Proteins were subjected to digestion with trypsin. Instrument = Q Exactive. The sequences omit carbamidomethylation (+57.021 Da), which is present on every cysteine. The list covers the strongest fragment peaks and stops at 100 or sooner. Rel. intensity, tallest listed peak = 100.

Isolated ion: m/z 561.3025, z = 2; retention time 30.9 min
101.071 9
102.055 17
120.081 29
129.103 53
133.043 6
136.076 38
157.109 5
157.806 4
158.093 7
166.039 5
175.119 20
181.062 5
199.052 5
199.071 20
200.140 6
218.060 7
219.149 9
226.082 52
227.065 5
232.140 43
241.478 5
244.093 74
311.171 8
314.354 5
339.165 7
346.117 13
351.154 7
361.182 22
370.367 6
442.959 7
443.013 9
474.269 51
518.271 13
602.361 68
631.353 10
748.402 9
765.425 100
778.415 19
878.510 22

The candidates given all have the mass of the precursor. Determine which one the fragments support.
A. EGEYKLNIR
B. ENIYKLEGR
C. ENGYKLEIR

Select B (ENIYKLEGR). Ion types: b and y; matched: 1 for A, 8 for B and 3 for C.

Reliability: 99%
Ions assigned:
- 765.425: y6
- 244.093: b2
- 602.361: y5
- 226.082: b2-H2O
- 474.269: y4
- 232.140: y2
- 136.076: imm Y
- 361.182: y3
- 878.510: y7
- 175.119: y1
- 102.055: a1
- 748.402: y6-NH3
- 339.165: b3-H2O
- 158.093: y1-NH3
- 227.065: b2-NH3
- 157.109: y1-H2O
Likely interfering peptide: CGQFLTQNR [z=2] - b2 218.060, b3 346.117, y4 518.271, y5 631.353, y6 778.415